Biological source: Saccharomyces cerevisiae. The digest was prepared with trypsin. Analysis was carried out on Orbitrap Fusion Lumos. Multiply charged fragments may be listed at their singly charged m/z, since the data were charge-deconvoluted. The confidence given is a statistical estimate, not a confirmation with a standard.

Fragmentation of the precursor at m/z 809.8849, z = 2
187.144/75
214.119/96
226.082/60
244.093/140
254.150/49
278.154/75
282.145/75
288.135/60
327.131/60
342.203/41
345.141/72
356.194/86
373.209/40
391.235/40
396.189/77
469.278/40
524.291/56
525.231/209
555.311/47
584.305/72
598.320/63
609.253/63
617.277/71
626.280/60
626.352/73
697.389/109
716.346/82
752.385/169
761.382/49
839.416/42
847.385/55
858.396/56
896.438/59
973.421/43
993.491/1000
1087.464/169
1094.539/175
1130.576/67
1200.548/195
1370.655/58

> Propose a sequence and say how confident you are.
  (pyro)-QAVNETPGSPMFVMK	confident

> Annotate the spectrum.
- internal-VN, 214.119
- internal-NE-H2O, 226.082
- internal-NE, 244.093
- a3, 254.150
- y2, 278.154
- b3, 282.145
- internal-NET-H2O, 327.131
- internal-NET, 345.141
- b4, 396.189
- y4, 524.291
- b5, 525.231
- b6-NH3, 609.253
- internal-PGSPMF, 617.277
- b6, 626.280
- y6, 752.385
- y7, 839.416
- y8, 896.438
- y9, 993.491
- y10, 1094.539

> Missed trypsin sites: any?
The peptide contains none.

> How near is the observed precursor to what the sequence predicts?
theoretical_mz=809.8838; error=+1.3 ppm.

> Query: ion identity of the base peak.
Peak m/z 993.491 -> y9: the last 9 residues (PGSPMFVMK), charge 1+.

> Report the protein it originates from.
Acetyl-CoA carboxylase, mitochondrial (HFA1, P32874), residues 353 to 367.